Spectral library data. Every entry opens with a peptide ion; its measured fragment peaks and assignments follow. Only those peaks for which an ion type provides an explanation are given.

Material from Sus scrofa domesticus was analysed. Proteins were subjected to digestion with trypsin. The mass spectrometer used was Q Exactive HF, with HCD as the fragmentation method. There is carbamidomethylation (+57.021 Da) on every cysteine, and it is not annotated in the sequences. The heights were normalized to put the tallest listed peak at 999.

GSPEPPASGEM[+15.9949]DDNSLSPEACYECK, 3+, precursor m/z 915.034
199.108 350 PE-CO internal
224.103 166 b(3)-H2O
227.103 877 PE internal
242.114 83 b(3)
266.150 125 PPA internal
298.140 147 PEA internal
307.144 416 y(2)
314.135 101 SPE internal
324.155 91 PEP internal
343.161 111 a(4)
353.145 88 b(4)-H2O
353.183 64 PPAS internal
371.156 337 b(4)
418.176 137 y(3)-H2O
436.185 133 y(3)
453.144 102 CYE internal
458.171 96 PEAC internal
468.208 84 b(5)
492.246 63 PEPPA internal
528.711 577 y(8)++
572.228 137 y(9)++
599.249 344 y(4)
636.300 194 b(7)
723.333 113 b(8)
750.276 161 PEACYE internal
759.279 388 y(5)
830.317 588 y(6)
941.346 66 y(7)-H2O
959.359 306 y(7)
1002.361 59 y(17)-NH3++
1143.445 999 y(9)
1178.463 73 y(21)-NH3++
1186.976 97 y(21)++
1256.522 156 y(10)
1343.554 79 y(11)
1469.558 119 b(15)-H2O
1487.558 98 b(15)
ID confidence: 99%

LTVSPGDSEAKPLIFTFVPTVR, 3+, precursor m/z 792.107
173.129 63 TV-CO internal
175.119 56 y(1)
183.150 62 PL-CO internal
187.108 94 VS internal
187.144 163 a(2)
197.129 222 b(2)-H2O
200.140 45 AK internal
201.124 70 TV internal
211.145 87 PL internal
215.139 220 b(2)
217.082 32 SE internal
249.123 37 FT internal
270.109 174 PGD internal
288.156 78 TVS internal
296.198 240 b(3)-H2O
324.229 39 PLI internal
357.141 118 SPGD internal
383.230 56 b(4)-H2O
401.240 76 b(4)
455.261 72 y(4)-NH3
472.288 427 y(4)
486.184 135 PGDSE internal
557.219 133 PGDSEA internal
571.355 127 y(5)
709.432 50 y(12)++
718.425 217 y(6)
819.473 277 y(7)
852.984 37 y(15)++
853.490 47 y(15)++ isotope
939.018 38 y(17)++
939.520 58 y(17)++ isotope
966.541 371 y(8)
987.540 308 y(18)++
988.041 416 y(18)++ isotope
1031.060 153 y(19)++
1079.626 130 y(9)
1192.709 56 y(10)
1289.763 999 y(11)
1417.862 98 y(12)
1418.860 100 y(12) isotope
1488.899 67 y(13)
1489.897 84 y(13) isotope
ID confidence: 99%

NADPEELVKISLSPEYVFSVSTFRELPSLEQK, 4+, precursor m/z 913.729
257.162 207 y(2)-H2O
258.145 314 y(2)-NH3
275.172 337 y(2)
284.088 300 b(3)-NH3
301.115 550 b(3)
356.146 604 PEE internal
386.204 222 y(3)-H2O
390.167 355 PEY internal
427.221 205 LSPE internal
469.231 705 PEEL internal
471.172 214 DPEE internal
489.234 212 PEYV internal
555.277 449 PSLEQ internal
568.302 492 PEELV internal
696.396 213 PEELVK internal
701.384 826 y(6)
752.723 190 y(19)+++
769.336 195 b(7)
810.932 295 y(14)++
811.436 448 y(14)++ isotope
884.470 999 y(15)++
934.005 488 y(16)++
1015.533 521 y(17)++
1080.063 224 y(18)++
1080.557 333 y(18)++ isotope
1117.929 541 y(29)+++
1119.587 203 y(19)-H2O++
1128.582 892 y(19)++
1172.100 546 y(20)++
1272.175 476 y(22)++
1328.707 402 y(23)++
1347.715 197 y(11)
1392.739 312 y(24)++
1434.762 403 y(12)
1620.855 302 y(14)
1767.942 372 y(15)
ID confidence: 99%

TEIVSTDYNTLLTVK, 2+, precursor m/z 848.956
129.102 19 y(1)-H2O
147.113 47 y(1)
185.165 102 IV-CO internal
187.108 39 VS internal
201.123 18 TV internal
203.103 272 a(2)
213.087 23 b(2)-H2O
213.160 46 IV internal
215.139 22 TL internal
231.098 999 b(2)
246.181 30 y(2)
300.191 24 IVS internal
304.115 16 STD internal
316.186 23 a(3)
326.172 17 b(3)-H2O
344.181 385 b(3)
347.228 84 y(3)
379.163 16 YNT internal
460.314 84 y(4)
573.397 44 y(5)
674.446 45 y(6)
788.487 39 y(7)
891.417 24 b(8)-H2O
951.553 89 y(8)
1066.581 86 y(9)
1167.624 92 y(10)
1236.658 33 y(11)-H2O
1254.658 319 y(11)
1353.722 128 y(12)
1466.806 21 y(13)
ID confidence: 99%

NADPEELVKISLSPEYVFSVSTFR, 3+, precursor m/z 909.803
199.108 135 PE-CO internal
227.103 361 PE internal
284.088 93 b(3)-NH3
301.115 170 b(3)
314.135 60 SPE internal
356.145 273 PEE internal
390.166 195 PEY internal
423.234 66 y(3)
469.231 231 PEEL internal
471.173 63 DPEE internal
489.235 59 PEYV internal
510.268 231 y(4)
568.299 174 PEELV internal
609.337 153 y(5)
666.338 95 y(11)++
696.369 531 y(6)
769.337 125 b(7)
826.414 37 y(7)-NH3
843.436 999 y(7)
851.380 43 b(8)-NH3
868.402 135 b(8)
930.504 54 y(16)++
942.505 416 y(8)
1105.568 386 y(9)
1109.583 55 b(10)
1214.149 83 y(21)++
1234.611 135 y(10)
1291.685 41 b(12)-H2O
1331.666 568 y(11)
1396.746 45 b(13)
1418.699 289 y(12)
1531.779 81 y(13)
1532.777 86 y(13) isotope
1618.814 255 y(14)
1731.898 123 y(15)
1732.904 145 y(15) isotope
1860.005 68 y(16)
ID confidence: 99%

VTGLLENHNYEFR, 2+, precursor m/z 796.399
110.071 84 immonium H
120.081 68 immonium F
143.118 131 GL-CO internal
159.076 63 TG internal
171.113 66 GL internal
173.129 269 a(2)
175.119 328 y(1)
183.113 138 b(2)-H2O
201.124 283 b(2)
240.134 878 b(3)-H2O
243.135 95 LE internal
252.109 84 NH internal
258.145 344 b(3)
272.160 412 TGL internal
284.197 95 GLL internal
305.161 87 y(2)-NH3
322.188 811 y(2)
343.234 475 a(4)
371.230 237 b(4)
385.245 185 TGLL internal
433.205 57 y(6)++
451.231 150 y(3)
456.320 63 a(5)
484.313 56 b(5)
490.228 118 y(7)++
545.738 107 y(8)-H2O++
546.235 120 y(8)-NH3++
554.745 109 y(8)++
602.774 128 y(9)-NH3++
611.287 355 y(9)++
614.294 273 y(4)
667.828 131 y(10)++
687.826 147 y(11)-NH3++
696.340 411 y(11)++
711.310 102 y(5)-NH3
728.337 495 y(5)
738.352 179 y(12)-NH3++
746.862 443 y(12)++
787.391 74 precursor-H2O++
787.886 243 precursor-NH3++
864.455 74 b(8)
865.395 599 y(6)
962.409 96 y(7)-NH3
979.438 894 y(7)
1090.466 134 y(8)-H2O
1091.458 191 y(8)-NH3
1108.481 999 y(8)
1204.539 132 y(9)-NH3
1221.566 848 y(9)
1270.612 69 b(11)
1334.651 51 y(10)
1391.670 312 y(11)
ID confidence: 99%